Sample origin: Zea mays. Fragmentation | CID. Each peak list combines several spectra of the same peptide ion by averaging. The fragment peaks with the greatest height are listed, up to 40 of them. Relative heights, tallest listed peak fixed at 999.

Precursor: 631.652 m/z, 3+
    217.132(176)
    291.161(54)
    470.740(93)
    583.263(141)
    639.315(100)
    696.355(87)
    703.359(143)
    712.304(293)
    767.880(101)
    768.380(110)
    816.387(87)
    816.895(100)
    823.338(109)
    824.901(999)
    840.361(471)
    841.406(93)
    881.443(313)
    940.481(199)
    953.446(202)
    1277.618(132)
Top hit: MINEKPQVIQEYESGK, 99%
Formula: C82H133N21O28S | Intensity explained: 98% | Bond coverage: 11 of 15 | Residues whose order the peaks leave open: P6-Q7, Y12-E13, S14-K16
Fragment ions:
mz,ion
291.161,y3
583.263,y5
712.304,y6
840.361,y7
953.446,y8
1277.618,y11
639.315,y11++
703.359,y12++
767.880,y13++
824.901,y14++
881.443,y15++
841.406,b7
940.481,b8
470.740,b8++
823.338,y7-NH3
816.387,y14-NH3++
217.132,a2
768.380,y13++ isotope
816.895,y14-NH3++ isotope